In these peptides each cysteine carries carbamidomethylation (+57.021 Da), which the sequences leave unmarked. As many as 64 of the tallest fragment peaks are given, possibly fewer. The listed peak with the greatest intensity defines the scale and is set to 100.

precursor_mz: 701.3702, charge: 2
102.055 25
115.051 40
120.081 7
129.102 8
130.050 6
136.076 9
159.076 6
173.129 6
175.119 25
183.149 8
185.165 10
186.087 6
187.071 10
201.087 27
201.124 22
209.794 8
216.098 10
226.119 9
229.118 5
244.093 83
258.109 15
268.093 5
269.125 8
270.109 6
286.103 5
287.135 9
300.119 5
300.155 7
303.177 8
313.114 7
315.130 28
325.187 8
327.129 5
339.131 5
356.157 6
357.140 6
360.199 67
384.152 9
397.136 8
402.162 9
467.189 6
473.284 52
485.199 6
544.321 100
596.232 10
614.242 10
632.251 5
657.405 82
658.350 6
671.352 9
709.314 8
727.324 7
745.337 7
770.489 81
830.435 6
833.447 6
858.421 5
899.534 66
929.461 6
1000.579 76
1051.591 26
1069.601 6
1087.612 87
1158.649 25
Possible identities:
1. GGEASTELLALGQR (very high, 99%)
Chemical formula: C58H100N18O22
Calculated mass: 1400.7260 Da
Explained intensity: 80%
Cleavages seen: 12 of 13
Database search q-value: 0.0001
Neutral mass: 1400.726 Da
Order not fixed by the main ion series: none
Peak annotations:
m/z 544.321: y5
m/z 1087.612: y10
m/z 244.093: b3
m/z 657.405: y6
m/z 770.489: y7
m/z 1000.579: y9
m/z 360.199: y3
m/z 899.534: y8
m/z 473.284: y4
m/z 115.051: b2
m/z 315.130: b4
m/z 201.087: int. EA
m/z 102.055: Imm-E
m/z 175.119: y1
m/z 1158.649: y11
m/z 258.109: int. GEA
m/z 187.071: int. GE
m/z 216.098: a3
m/z 614.242: b7-H2O
m/z 287.135: a4
m/z 402.162: b5
m/z 384.152: b5-H2O
m/z 303.177: y2
m/z 727.324: b8-H2O
m/z 745.337: b8
m/z 1069.601: y10-H2O
m/z 159.076: int. AS
m/z 929.461: b10
m/z 485.199: b6-H2O
m/z 186.087: int. GQ
m/z 858.421: b9
m/z 632.251: b7

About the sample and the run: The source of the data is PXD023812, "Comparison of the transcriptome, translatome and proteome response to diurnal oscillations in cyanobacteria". The analysed material came from Synechocystis sp. PCC 6803 substr. GT-I. The sample: strain: PCC 6803 substrain GT-I; material: cells; medium: BG-11; setting: turbidostat photobioreactor, artificial day-night light regime, 7% CO2. Proteins were proteolysed with trypsin. Recorded with HCD fragmentation (instrument: Q Exactive HF).